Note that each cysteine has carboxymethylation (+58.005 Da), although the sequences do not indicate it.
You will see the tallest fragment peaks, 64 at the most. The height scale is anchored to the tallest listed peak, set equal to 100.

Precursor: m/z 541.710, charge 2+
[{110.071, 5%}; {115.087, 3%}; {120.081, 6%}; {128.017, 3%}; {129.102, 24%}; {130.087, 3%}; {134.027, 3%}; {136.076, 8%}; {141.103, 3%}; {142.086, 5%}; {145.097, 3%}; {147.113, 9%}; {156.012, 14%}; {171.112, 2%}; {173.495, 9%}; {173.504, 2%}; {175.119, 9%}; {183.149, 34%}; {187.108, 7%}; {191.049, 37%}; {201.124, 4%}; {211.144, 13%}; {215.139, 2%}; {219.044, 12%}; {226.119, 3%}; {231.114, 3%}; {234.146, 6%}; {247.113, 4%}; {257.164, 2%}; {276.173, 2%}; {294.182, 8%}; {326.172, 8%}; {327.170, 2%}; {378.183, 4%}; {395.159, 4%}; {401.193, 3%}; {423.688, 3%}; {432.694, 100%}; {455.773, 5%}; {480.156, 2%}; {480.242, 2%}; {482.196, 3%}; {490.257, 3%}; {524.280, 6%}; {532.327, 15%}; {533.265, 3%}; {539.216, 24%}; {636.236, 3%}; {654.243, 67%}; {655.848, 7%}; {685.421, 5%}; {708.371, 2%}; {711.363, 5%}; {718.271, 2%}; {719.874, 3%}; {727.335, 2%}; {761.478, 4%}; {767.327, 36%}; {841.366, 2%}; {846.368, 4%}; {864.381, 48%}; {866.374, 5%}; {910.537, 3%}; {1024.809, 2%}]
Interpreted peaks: 147.113 (y1+), 234.146 (y2+), 395.159 (y3+), 482.196 (y4+), 539.216 (y5+), 654.243 (y6+), 767.327 (y7+), 864.381 (y8+), 432.694 (y8++), 219.044 (b2+), 129.102 (y1-H2O+), 130.087 (y1-NH3+), 636.236 (y6-H2O+), 846.368 (y8-H2O+), 423.688 (y8-H2O++), 191.049 (a2+), 183.149 (int PL-CO), 211.144 (int PL), 326.172 (int PLN(+0.98))
Best candidate: GCPLN(+0.98)GSCSK
Assignment confidence: 99%
Chemical formula: C41H67N11O19S2; Calculated mass: 1081.4056 Da; Matched intensity: 69%; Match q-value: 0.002; Protein's organism: Homo sapiens; Order not fixed by the main ion series: G1-C2

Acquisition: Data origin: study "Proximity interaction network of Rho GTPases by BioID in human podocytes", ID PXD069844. Species of origin: Homo sapiens. Proteolysis: trypsin. Which instrument? Orbitrap Fusion.